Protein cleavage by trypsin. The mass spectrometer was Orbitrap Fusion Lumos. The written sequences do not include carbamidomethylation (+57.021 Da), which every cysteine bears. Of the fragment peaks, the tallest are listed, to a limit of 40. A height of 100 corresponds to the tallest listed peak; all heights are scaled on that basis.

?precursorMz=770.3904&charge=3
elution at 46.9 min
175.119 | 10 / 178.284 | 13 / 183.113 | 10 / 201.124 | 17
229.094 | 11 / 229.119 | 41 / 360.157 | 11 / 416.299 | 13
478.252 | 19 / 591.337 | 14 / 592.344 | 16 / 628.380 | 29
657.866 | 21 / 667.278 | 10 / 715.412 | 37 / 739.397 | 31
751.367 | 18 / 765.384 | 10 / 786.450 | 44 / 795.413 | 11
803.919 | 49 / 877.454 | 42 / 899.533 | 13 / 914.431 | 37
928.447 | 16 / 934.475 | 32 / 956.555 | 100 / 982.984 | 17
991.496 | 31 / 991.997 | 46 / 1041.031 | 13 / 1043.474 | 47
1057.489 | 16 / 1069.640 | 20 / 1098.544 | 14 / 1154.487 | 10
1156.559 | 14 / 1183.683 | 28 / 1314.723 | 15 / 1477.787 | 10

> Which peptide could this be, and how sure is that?
LDVNNFEYMNIGLASPDKIR
Confidence: 99%
Other candidates: none

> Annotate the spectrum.
y9 (956.555), y14^2+ (803.919), y17^2+ iso1 (991.997), y7 (786.450), y15^2+ (877.454), b2 (229.119), y6 (715.412), y16^2+ (934.475), y13^2+ (739.397), y17^2+ (991.496), y5 (628.380), y11 (1183.683), y12^2+ (657.866), y10 (1069.640), a2 (201.124), y17-NH3^2+ (982.984), y11^2+ (592.344), y12 (1314.723), y19^2+ (1098.544), y8 (899.533), y18^2+ (1041.031), y3 (416.299), internal NN (229.094), y14-NH3^2+ (795.413), y1 (175.119), y13 (1477.787)